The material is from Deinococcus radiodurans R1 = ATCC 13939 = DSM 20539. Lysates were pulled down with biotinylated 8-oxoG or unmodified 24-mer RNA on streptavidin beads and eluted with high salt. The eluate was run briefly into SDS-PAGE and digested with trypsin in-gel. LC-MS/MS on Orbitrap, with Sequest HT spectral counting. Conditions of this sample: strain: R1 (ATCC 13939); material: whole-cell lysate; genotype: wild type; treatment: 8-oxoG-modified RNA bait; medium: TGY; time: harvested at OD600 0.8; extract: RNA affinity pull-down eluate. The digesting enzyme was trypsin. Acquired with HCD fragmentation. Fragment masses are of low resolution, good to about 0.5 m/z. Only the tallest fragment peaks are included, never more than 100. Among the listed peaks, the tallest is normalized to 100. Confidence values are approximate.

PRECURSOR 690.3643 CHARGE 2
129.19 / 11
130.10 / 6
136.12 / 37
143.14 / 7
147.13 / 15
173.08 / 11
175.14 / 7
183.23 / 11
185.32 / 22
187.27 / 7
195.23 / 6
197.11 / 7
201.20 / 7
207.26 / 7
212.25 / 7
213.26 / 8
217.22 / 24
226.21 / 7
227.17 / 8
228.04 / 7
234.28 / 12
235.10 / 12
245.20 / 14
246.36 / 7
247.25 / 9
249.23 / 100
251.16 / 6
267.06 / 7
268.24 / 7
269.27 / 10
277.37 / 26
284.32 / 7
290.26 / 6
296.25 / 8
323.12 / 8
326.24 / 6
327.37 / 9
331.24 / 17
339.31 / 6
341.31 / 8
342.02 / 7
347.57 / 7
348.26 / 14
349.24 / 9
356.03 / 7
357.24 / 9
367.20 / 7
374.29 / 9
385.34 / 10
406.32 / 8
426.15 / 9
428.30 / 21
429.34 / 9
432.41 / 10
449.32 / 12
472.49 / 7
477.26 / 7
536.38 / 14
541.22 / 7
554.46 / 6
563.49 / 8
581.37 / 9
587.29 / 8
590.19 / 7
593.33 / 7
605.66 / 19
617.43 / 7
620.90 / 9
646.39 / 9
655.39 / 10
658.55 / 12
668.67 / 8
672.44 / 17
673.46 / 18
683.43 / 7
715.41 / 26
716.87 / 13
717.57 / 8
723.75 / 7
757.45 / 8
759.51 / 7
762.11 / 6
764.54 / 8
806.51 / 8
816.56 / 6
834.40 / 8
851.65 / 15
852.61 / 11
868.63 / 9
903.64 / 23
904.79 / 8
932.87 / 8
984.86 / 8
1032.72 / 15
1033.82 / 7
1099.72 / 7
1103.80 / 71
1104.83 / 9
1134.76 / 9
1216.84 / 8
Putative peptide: YIAESTPWTLAK, 99%
Theoretical neutral mass: 1378.7133 Da | Error: +0.6 ppm | Bond coverage: 9 of 11 | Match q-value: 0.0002 | Source protein: Methionine--tRNA ligase (metG, Q9RUF3)
Peak labels:
| m/z | ion |
|---|---|
| 129.19 | y1-H2O |
| 147.13 | y1 |
| 201.20 | y2-NH3 |
| 249.23 | a2 |
| 277.37 | b2 |
| 331.24 | y3 |
| 348.26 | b3 |
| 432.41 | y4 |
| 449.32 | a4 |
| 477.26 | b4 |
| 536.38 | a5 |
| 715.41 | y6 |
| 816.56 | y7 |
| 903.64 | y8 |
| 904.79 | y8 isotope |
| 1032.72 | y9 |
| 1033.82 | y9 isotope |
| 1103.80 | y10 |
| 1104.83 | y10 isotope |
| 1216.84 | y11 |